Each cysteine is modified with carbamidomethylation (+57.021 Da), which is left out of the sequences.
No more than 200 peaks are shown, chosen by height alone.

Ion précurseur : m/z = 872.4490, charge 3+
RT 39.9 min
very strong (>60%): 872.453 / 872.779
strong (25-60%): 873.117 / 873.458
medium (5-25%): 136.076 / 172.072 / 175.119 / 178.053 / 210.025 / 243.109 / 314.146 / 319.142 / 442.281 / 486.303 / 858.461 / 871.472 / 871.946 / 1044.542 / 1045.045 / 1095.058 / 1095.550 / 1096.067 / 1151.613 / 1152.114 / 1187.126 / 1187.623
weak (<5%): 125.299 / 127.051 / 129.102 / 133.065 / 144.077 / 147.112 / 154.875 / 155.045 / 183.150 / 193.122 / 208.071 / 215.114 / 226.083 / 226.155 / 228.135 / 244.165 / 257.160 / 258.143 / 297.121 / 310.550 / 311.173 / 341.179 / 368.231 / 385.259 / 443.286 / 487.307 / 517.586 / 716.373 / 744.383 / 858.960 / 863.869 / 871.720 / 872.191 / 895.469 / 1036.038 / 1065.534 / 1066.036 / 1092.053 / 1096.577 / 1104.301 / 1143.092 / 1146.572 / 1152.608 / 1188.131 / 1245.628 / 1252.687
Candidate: NGAAITGVTDRNTVVNHFFDTPIR (confident)
Chemical formula: C114H179N35O36 | Mass error: -0.0 ppm | Intensity explained: 48% | Bond coverage: 12 of 23 | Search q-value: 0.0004 | Stretches of unproven order: N1-G2, G7-D10, R11-V14, N16-H17, F18-D20, P22-I23
Fragment matches:
- a2, 144.077
- b2-NH3, 155.045
- b2, 172.072
- y1, 175.119
- a3, 215.114
- b3-NH3, 226.083
- b3, 243.109
- internal-TGV, 258.143
- b4-NH3, 297.121
- b4, 314.146
- y3-NH3, 368.231
- y3, 385.259
- y4, 486.303
- y4 13C, 487.307
- y14++, 858.461
- y14++ 13C, 858.960
- prec+++, 872.453
- y7, 895.469
- y18-NH3++, 1036.038
- y18++, 1044.542
- y18++ 13C, 1045.045
- b20++, 1065.534
- b20++ 13C, 1066.036
- y19++, 1095.058
- y20-NH3++, 1143.092
- y9, 1146.572
- y20++, 1151.613
- y20++ 13C, 1152.114
- y20++ 13C2, 1152.608
- y21++, 1187.126
- y21++ 13C, 1187.623
- y21++ 13C2, 1188.131
- y10, 1245.628

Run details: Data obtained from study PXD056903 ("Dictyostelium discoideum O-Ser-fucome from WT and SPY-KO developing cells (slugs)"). The sample derives from Dictyostelium discoideum. Sample conditions: strain: AX3; genotype: wild type; treatment: immunoprecipitation with anti-O-Ser-fucose antibody; extract: anti-FOS immunoprecipitate. Proteins were proteolysed with trypsin. The instrument was Q Exactive Plus, and the fragmentation method was HCD.